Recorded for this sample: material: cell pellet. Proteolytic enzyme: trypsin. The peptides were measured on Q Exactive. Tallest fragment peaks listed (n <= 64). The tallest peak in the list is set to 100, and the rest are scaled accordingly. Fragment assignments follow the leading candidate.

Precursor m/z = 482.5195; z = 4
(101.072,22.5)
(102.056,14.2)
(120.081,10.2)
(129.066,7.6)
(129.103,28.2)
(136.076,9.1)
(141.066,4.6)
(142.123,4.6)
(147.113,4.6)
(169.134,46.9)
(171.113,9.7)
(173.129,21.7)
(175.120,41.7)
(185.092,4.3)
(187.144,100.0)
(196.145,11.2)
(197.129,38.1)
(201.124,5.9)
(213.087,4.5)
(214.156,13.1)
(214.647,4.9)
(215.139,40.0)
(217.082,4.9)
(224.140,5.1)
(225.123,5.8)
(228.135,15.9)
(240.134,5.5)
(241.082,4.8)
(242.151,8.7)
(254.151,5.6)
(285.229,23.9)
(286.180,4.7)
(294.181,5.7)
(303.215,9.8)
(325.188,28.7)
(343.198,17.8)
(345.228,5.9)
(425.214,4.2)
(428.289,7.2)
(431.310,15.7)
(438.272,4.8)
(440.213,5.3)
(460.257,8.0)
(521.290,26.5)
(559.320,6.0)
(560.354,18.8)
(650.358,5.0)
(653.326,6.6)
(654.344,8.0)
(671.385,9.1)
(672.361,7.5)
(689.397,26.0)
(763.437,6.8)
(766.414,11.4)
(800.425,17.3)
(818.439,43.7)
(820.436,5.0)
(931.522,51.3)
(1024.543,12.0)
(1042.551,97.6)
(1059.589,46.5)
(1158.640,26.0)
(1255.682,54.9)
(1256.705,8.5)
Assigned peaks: 101.072 is immonium Q | 102.056 is immonium E | 129.066 is internal AG | 171.113 is internal GI | 175.120 is y(1) | 185.092 is internal DP-CO | 187.144 is a(2) | 197.129 is b(2)-H2O | 213.087 is internal DP | 214.156 is internal QL-CO | 215.139 is b(2) | 217.082 is internal TD | 228.135 is internal VQ | 242.151 is internal QL | 286.180 is b(3) | 303.215 is y(2) | 325.188 is b(4)-H2O | 343.198 is b(4) | 431.310 is y(3) | 438.272 is b(5)-H2O | 440.213 is internal DPVQ | 521.290 is y(8)-H2O^2 | 560.354 is y(4) | 654.344 is b(7)-H2O | 671.385 is y(5)-H2O | 672.361 is b(7) | 689.397 is y(5) | 800.425 is y(6)-H2O | 818.439 is y(6) | 931.522 is y(7) | 1042.551 is y(8)-NH3 | 1059.589 is y(8) | 1158.640 is y(9)
Best hit: TLAGITDPVQLEEEKKR
Confidence in the match: confident, 99%
Molecular formula: C83H143N23O29 | Monoisotopic mass: 1926.0422 Da | Precursor mass error: +3.5 ppm | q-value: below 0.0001 | Source protein: Phospholipid/glycerol acyltransferase domain-containing protein (HMPREF9195_00819, A0AA87TFA3) | Residues: 142-158 | Order not fixed by the main ion series: T1-L2, I5-D7